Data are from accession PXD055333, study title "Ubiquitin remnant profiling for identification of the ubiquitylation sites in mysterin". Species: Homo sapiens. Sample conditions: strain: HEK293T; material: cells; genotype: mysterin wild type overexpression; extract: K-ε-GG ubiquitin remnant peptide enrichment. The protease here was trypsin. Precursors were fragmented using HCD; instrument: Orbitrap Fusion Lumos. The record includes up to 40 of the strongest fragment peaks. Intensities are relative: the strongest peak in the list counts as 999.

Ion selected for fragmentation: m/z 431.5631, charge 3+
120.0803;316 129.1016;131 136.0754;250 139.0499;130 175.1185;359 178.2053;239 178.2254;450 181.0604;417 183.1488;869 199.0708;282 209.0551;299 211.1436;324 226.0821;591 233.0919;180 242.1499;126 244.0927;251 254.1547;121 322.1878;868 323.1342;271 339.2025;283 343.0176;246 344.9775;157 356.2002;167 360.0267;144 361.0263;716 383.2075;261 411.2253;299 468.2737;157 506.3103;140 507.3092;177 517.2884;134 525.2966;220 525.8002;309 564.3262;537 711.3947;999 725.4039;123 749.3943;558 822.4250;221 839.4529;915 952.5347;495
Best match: ENPLQFK[+114.0429]FR (0.99)
Mods: a diglycine remnant of ubiquitin on K7
Chemical formula: C59H89N17O16
Precursor error: +0.1 ppm
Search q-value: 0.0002
Measured neutral mass: 1291.667 Da
Interpreted peaks: y4 = 711.39; y5 = 839.45; internal PL-CO = 183.15; y2 = 322.19; b2-H2O = 226.08; y3 = 564.33; y6 = 952.53; y1 = 175.12; internal PL = 211.14; immonium F = 120.08; internal PLQ = 339.20; b3-H2O = 323.13; b2 = 244.09; y5-NH3 = 822.43; y7²⁺ = 525.30; y4²⁺ = 356.20; internal LQ = 242.15